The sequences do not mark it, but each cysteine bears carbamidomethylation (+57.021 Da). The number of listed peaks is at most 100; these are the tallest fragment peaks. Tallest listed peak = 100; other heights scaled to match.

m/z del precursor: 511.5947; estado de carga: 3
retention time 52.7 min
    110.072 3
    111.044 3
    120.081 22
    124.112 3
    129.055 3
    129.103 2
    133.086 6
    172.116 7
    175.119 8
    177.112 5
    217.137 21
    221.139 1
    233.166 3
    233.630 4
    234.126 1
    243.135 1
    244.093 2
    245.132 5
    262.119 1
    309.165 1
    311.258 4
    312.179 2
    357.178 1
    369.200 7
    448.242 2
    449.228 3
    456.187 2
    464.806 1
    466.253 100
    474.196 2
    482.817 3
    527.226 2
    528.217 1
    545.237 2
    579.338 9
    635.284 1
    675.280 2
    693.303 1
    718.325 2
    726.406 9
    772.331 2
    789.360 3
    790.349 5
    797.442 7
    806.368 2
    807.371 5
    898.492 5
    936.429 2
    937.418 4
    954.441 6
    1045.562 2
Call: MLENFTAFIPGHR
Probability: 99%
Molecular formula: C70H105N19O18S
Monoisotopic mass: 1531.7606 Da
Explained intensity: 81%
Bonds covered: 10 of 12
Source protein: Organic anion transporter 7 (SLC22A9, Q8IVM8)
Position in protein: 36-48
Taxon: Homo sapiens
Precursor neutral mass: 1531.762 Da
Residues the ladder does not order: M1-L2, E3-N4
Peak identities:
ion	m/z
imm H	110.072
imm F	120.081
y1	175.119
a2	217.137
y4^2	233.630
int. NF-CO	234.126
int. LE	243.135
int. EN	244.093
b2	245.132
int. NF	262.119
y2	312.179
int. LEN	357.178
y3	369.200
y4-H2O	448.242
y4-NH3	449.228
y4	466.253
y5	579.338
b5	635.284
b6-H2O	718.325
y6	726.406
b7-H2O	789.360
b7-NH3	790.349
y7	797.442
b7	807.371
y8	898.492
b8-H2O	936.429
b8-NH3	937.418
b8	954.441
y9	1045.562

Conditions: Sample from Homo sapiens. Spectra were acquired by HCD fragmentation.